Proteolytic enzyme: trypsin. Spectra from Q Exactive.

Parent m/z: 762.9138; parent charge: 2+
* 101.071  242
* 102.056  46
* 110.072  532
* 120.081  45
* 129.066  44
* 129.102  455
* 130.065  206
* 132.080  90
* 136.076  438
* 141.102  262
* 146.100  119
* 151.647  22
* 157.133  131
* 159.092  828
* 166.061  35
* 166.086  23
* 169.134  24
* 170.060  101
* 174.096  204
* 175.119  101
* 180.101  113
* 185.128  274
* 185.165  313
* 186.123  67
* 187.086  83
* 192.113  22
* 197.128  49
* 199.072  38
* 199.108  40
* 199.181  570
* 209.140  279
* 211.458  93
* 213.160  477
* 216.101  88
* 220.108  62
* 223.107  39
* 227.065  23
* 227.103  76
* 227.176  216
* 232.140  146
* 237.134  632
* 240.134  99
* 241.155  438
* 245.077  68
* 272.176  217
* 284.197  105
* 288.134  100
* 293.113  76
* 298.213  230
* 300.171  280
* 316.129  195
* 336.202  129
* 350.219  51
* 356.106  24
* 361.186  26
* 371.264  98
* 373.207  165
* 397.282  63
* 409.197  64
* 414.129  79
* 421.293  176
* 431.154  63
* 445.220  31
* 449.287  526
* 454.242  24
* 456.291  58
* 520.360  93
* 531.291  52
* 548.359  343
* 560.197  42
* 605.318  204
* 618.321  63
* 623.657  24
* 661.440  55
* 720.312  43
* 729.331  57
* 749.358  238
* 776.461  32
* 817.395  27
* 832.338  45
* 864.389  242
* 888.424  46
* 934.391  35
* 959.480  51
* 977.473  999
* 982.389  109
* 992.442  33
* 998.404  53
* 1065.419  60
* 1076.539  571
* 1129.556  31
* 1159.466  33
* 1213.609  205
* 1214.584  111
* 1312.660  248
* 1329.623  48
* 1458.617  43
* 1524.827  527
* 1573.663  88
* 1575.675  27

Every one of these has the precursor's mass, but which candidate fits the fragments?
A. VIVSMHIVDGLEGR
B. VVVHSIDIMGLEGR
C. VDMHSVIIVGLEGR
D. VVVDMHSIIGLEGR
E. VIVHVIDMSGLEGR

VIVHVIDMSGLEGR, listed as E. Matches among the b and y ions: 7 for A, 5 for B, 4 for C, 5 for D and 16 for E.

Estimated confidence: near certain
Assigned peaks: 977.473: y9, 1076.539: y10, 110.072: immonium H, 1524.827: precursor, 449.287: b4, 213.160: b2, 548.359: b5, 185.165: a2, 1312.660: y12, 864.389: y8, 749.358: y7, 1213.609: y11, 421.293: a4, 232.140: y2, 336.202: internal-VHV, 175.119: y1, 520.360: a5, 618.321: y6, 661.440: b6, 531.291: y5, 350.219: internal-IVH, 102.056: immonium E, 776.461: b7, 361.186: y3